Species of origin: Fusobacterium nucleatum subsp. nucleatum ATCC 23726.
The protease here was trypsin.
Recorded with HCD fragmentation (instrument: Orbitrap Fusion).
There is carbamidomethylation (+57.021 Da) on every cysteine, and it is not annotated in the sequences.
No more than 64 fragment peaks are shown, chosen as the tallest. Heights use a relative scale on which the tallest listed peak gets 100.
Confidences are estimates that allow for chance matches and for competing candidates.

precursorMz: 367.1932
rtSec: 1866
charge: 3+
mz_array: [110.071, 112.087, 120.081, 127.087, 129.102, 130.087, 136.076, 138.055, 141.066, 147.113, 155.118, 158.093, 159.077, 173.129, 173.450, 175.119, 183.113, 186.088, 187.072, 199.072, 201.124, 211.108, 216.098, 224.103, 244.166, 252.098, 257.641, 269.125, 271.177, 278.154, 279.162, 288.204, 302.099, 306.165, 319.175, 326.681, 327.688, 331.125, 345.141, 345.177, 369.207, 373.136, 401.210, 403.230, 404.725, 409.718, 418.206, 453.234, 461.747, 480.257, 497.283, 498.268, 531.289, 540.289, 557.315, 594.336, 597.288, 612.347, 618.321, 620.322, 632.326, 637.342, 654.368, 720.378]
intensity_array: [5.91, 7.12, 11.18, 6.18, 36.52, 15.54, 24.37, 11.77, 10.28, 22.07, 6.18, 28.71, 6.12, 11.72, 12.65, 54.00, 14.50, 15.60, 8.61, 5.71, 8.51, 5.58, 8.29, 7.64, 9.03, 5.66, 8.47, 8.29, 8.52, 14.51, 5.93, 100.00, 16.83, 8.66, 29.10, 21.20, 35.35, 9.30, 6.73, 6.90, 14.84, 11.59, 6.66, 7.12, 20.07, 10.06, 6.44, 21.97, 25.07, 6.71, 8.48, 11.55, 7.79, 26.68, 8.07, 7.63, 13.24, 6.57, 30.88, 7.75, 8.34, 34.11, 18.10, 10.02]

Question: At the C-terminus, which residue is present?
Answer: Residue: arginine (R).

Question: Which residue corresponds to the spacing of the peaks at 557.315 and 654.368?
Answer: Gap 97.053: proline (P), residue mass 97.053.

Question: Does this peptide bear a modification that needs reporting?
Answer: Yes, it carries oxidation on M4.

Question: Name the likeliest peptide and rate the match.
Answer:
- LNAM[+15.9949]PPRER (very strong)

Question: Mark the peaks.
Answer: imm R-NH3 = 112.087; y1-NH3 = 158.093; y1 = 175.119; b2-NH3 = 211.108; a3 = 271.177; y4++ = 279.162; y5-NH3++ = 319.175; y5++ = 327.688; y6-CH4SO++ = 369.207; y6++ = 401.210; int PPRE = 480.257; y4-NH3 = 540.289; y4 = 557.315; y5-NH3 = 637.342; y5 = 654.368

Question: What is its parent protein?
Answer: R3H domain protein (HMPREF0397_1504, D5RE69), residues 206 to 214.